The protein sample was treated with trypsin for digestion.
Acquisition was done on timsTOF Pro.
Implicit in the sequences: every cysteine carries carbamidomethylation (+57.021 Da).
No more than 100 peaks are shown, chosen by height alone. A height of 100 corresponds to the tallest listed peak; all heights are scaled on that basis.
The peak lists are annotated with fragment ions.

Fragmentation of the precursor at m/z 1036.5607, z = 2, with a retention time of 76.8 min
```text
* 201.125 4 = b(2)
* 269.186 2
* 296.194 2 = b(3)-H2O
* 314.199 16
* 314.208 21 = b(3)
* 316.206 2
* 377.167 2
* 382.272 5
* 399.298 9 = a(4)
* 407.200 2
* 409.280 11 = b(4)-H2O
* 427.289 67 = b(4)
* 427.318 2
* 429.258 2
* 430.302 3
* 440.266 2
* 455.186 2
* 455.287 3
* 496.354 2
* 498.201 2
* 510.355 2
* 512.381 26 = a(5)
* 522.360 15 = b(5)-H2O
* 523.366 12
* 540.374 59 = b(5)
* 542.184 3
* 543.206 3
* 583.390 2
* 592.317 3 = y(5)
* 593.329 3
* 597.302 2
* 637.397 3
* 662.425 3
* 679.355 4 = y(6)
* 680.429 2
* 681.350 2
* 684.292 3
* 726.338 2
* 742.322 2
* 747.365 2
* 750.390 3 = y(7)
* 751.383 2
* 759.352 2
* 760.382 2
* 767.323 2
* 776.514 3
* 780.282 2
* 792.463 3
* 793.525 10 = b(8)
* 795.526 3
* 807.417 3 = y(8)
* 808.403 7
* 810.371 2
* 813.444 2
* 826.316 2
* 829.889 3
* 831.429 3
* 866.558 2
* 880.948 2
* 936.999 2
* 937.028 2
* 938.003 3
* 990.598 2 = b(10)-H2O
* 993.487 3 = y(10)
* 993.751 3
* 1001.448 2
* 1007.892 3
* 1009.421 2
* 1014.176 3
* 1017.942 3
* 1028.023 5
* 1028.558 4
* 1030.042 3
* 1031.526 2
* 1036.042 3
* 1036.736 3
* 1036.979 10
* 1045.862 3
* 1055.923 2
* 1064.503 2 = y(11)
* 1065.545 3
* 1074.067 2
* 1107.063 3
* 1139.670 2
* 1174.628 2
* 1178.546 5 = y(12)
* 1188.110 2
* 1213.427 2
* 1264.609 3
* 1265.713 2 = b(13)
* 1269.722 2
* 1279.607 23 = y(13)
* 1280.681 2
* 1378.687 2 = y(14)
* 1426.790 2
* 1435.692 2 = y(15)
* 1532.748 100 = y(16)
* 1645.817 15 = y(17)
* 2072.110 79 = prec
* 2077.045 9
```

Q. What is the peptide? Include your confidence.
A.
1. SILLLPGVTNAGEGASGFNVR: 99%